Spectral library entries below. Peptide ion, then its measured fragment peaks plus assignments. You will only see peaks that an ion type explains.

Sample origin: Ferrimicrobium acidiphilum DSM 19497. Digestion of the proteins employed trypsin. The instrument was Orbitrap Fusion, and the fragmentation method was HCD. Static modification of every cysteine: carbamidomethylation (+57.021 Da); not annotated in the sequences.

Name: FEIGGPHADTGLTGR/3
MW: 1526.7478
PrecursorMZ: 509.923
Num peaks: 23
215.139 1 int. LT
232.141 1 y2
235.119 1 int. PH
249.123 37 a2
277.118 30 b2
333.188 3 y3
349.162 2 int. GGPH
446.272 1 y4
464.236 5 y9^2
503.294 3 y5
512.762 10 y10^2
541.273 11 y11^2
560.779 2 y12-H2O^2
569.784 56 y12^2
604.340 9 y6
617.321 4 y13-H2O^2
626.326 100 y13^2
681.842 13 y14-H2O^2
690.847 22 y14^2
719.368 11 y7
790.405 15 y8
927.462 5 y9
1138.556 1 y12
Probability: 0.99